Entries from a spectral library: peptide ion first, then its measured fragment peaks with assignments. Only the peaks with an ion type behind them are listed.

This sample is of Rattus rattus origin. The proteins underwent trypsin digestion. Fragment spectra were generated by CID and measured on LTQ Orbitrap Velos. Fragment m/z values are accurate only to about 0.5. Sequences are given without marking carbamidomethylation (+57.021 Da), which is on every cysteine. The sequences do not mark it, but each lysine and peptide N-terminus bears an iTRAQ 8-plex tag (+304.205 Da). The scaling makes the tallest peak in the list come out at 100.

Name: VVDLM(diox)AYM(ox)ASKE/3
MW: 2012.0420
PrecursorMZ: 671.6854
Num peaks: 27
376.39 13 a1
404.34 31 b1
443.36 12 y5(2+)
475.38 21 a2
483.35 38 b6(2+)
524.86 16 y6(2+)
564.90 39 b7(2+)
580.34 56 y2
581.38 10 y2+i
618.35 21 b3
629.42 20 b8-H2O(2+)
638.45 75 b8(2+)
674.03 18 b9(2+)
708.54 12 b10-H2O(2+)
717.46 18 b10(2+)
731.49 25 b4
738.47 100 y4
739.45 21 y4+i
885.53 48 y5
886.56 17 y5+i
894.53 18 b5
895.69 8 b5+i
965.57 34 b6
966.52 11 b6+i
1048.58 15 y6
1110.61 9 b7-H2O
1128.49 12 b7
Conf.: probable, 90%